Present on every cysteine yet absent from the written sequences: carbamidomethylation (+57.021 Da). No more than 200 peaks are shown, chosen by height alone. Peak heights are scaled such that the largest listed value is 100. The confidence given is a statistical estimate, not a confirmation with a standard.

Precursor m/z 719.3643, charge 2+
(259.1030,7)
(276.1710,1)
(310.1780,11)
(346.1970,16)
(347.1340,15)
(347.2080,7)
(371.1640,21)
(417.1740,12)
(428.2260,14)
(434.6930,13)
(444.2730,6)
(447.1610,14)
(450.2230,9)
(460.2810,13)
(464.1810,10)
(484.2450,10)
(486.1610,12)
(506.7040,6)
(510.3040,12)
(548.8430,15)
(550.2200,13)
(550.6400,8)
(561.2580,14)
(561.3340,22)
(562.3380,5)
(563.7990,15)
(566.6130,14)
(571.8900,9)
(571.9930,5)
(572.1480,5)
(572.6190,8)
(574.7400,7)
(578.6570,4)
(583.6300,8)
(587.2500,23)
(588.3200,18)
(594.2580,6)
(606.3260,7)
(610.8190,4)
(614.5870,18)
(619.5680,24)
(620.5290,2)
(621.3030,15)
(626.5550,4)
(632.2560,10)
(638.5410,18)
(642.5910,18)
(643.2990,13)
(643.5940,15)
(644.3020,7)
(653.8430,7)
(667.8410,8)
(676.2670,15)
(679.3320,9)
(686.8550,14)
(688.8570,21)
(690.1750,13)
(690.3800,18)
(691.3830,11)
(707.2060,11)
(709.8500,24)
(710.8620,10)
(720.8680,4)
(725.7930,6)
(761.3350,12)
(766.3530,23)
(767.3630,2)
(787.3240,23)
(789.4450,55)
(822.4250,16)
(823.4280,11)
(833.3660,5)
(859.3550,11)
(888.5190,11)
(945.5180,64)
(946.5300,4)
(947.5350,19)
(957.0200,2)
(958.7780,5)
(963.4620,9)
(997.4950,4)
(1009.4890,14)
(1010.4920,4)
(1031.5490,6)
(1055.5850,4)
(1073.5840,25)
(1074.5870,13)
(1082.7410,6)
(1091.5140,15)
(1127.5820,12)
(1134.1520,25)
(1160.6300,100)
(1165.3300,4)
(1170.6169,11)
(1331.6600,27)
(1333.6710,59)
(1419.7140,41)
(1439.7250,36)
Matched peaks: 276.17 = y2; 347.13 = b3-18; 347.21 = y3; 460.28 = y4; 550.22 = b5; 561.33 = y5; 562.34 = y5 M+1; 632.26 = b6-17; 653.84 = y12-17^2+; 690.38 = y6; 691.38 = y6 M+1; 710.86 = p-17^2+; 789.45 = y7; 888.52 = y8; 945.52 = y9; 1055.59 = y10-18; 1073.58 = y10; 1074.59 = y10 M+1; 1091.51 = b10; 1160.63 = y11
Sequence: NYSQGVVETLATR - confident
Calculated mass: 1436.7260 Da | Explained intensity: 30% | Cleavages seen: 10 of 12 | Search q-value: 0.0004 | Neutral mass: 1436.714 Da | Residues the ladder does not order: N1-Y2, T12-R13

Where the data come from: Peptides were generated by digestion with trypsin. The data come from timsTOF Pro.